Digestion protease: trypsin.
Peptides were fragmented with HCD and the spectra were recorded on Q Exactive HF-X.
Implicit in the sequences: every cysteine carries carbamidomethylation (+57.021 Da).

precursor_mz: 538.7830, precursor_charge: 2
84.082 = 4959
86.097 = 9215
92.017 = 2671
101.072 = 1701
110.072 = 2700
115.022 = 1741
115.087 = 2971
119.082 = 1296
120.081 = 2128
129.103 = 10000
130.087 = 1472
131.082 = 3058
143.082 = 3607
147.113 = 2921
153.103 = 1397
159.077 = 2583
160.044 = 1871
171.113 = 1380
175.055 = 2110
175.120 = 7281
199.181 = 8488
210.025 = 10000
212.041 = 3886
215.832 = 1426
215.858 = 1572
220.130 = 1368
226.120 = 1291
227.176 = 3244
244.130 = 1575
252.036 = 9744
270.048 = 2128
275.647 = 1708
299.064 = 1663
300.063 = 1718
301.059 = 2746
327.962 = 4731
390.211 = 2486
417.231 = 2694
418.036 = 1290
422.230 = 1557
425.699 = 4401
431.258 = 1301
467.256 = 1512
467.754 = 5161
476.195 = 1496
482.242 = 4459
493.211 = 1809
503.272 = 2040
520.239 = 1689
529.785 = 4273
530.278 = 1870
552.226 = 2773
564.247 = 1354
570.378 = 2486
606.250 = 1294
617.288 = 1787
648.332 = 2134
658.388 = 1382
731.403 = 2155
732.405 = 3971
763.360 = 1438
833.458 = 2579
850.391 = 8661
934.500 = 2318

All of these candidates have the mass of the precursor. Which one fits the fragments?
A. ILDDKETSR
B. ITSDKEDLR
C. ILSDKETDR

Answer: C, ILSDKETDR. b and y ions matched in the spectrum: 5 for A, 2 for B and 8 for C.

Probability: 99%
Labelled peaks: Imm-K-NH3 84.082 | Imm-L/I 86.097 | y1+ 175.120 | a2+ 199.181 | b2+ 227.176 | y7++ 425.699 | y8++ 482.242 | y4+ 520.239 | y5+ 648.332 | y6+ 763.360 | y7+ 850.391